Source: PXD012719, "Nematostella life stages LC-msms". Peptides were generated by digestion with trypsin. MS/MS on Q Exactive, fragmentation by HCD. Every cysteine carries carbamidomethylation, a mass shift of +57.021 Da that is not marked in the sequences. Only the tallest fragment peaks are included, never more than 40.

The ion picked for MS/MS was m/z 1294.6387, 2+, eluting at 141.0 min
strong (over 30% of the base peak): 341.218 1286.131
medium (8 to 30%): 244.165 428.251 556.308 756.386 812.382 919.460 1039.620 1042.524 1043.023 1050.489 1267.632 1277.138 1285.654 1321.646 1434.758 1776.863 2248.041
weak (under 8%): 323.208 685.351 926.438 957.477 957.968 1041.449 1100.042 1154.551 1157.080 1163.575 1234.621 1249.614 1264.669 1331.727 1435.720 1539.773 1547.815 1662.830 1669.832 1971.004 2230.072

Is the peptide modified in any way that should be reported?
Modifications to report: none.

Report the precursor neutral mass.
Applying (m/z − 1.00728) × 2 yields 2587.263 Da.

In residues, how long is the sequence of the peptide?
Its length is 24 residues.

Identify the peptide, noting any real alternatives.
1. EFLDLGHNDLISALMYAEGASPPK [very strong]

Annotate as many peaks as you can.
244.165 (y2), 323.208 (y3-H2O), 341.218 (y3), 428.251 (y4), 556.308 (y6), 685.351 (y7), 756.386 (y8), 812.382 (b7), 919.460 (y9), 926.438 (b8), 957.477 (y18++), 1041.449 (b9), 1042.524 (y20++), 1043.023 (y20++ M+1), 1050.489 (y10), 1100.042 (y21++), 1154.551 (b10), 1163.575 (y11), 1234.621 (y12), 1249.614 (b11-H2O), 1267.632 (b11), 1285.654 (p-H2O++), 1286.131 (p-NH3++), 1321.646 (y13), 1547.815 (y15), 1662.830 (y16), 1669.832 (b15), 1776.863 (y17), 2230.072 (b21-H2O), 2248.041 (b21)

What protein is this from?
CS domain-containing protein (NEMVEDRAFT_v1g245344, A7SHP9), residues 144 to 167.